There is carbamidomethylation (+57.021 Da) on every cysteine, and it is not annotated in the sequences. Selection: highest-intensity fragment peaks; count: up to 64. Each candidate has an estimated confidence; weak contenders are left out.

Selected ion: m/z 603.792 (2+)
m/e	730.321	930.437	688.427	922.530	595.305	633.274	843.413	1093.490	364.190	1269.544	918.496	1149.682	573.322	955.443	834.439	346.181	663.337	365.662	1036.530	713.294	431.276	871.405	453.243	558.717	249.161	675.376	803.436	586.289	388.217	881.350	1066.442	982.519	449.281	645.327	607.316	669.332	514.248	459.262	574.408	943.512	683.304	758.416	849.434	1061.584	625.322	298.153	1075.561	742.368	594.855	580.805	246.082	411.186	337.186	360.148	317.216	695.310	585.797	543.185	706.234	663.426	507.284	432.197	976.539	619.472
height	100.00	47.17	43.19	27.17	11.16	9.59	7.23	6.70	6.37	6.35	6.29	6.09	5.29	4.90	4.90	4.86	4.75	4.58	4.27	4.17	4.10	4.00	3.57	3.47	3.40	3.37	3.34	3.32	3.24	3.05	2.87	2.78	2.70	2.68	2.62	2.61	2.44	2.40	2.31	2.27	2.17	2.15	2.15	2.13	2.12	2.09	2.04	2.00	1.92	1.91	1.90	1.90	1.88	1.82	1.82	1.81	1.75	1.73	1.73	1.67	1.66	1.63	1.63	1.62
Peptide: LYSLPPMDDR
Est. probability: 0.99
Competing matches: -
PTMs: none | Molecular formula: C53H83N13O17S | Calculated monoisotopic mass: 1205.5751 Da | Share of listed intensity explained: 47% | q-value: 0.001
Ions assigned: 249.161 [a2], 346.181 [b3-18], 364.190 [b3], 365.662 [y6(2+)], 459.262 [b4-18], 633.274 [y5], 713.294 [y6-17], 730.321 [y6], 843.413 [y7], 930.437 [y8], 1093.490 [y9]

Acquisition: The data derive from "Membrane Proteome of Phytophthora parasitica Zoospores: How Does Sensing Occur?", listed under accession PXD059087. Taxon: Phytophthora nicotianae. Sample details: material: zoospore cell body membrane fraction; time: zoospore stage; medium: V8 liquid medium, then 2% water agar for 7 days, zoospores released in water; extract: membrane-enriched (Mem-PER), SDS-PAGE gel band in-gel tryptic digest. Enzyme used for proteolysis: trypsin. Measurements were performed with timsTOF Pro as the instrument.